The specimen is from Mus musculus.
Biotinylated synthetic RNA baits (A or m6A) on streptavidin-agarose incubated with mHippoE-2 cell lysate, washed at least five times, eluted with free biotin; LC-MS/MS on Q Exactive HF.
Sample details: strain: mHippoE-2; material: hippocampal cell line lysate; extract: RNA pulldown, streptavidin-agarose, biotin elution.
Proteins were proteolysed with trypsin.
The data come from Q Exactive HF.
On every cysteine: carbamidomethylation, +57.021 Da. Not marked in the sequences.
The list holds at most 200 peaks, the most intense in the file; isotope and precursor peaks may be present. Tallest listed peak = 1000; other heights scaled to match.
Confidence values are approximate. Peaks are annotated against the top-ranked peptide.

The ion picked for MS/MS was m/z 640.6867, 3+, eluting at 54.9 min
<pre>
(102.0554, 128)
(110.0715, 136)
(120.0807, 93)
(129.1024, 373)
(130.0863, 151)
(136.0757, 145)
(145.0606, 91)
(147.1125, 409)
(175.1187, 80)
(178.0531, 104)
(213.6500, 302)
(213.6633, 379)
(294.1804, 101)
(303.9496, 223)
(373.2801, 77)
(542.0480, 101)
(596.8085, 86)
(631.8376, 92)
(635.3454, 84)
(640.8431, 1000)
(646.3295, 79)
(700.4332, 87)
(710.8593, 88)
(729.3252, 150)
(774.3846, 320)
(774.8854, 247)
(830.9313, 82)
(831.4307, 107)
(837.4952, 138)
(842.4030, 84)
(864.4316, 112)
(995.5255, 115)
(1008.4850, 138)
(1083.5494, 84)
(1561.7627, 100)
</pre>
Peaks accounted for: 147.1125 y1; 373.2801 y3; 700.4332 y6; 837.4952 y7; 729.3252 b8; 842.4030 b9; 1083.5494 b11; 646.3295 b13^2+; 774.3846 b15^2+; 830.9313 b16^2+; 129.1024 y1-H2O; 130.0863 y1-NH3; 110.0715 imm. H; 774.8854 b15^2+ 13C; 831.4307 b16^2+ 13C
Sequence: RASDGGANIQLHAQQLLK, probable
Molecular formula: C81H138N28O26 | Mass error: +2.4 ppm | Matched intensity: 41% | Backbone bonds with an ion: 8 of 17 | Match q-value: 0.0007 | Protein: Serine/threonine-protein kinase SIK3 (Sik3, Q6P4S6) | Protein positions: 549-566 | Measured neutral mass: 1919.038 Da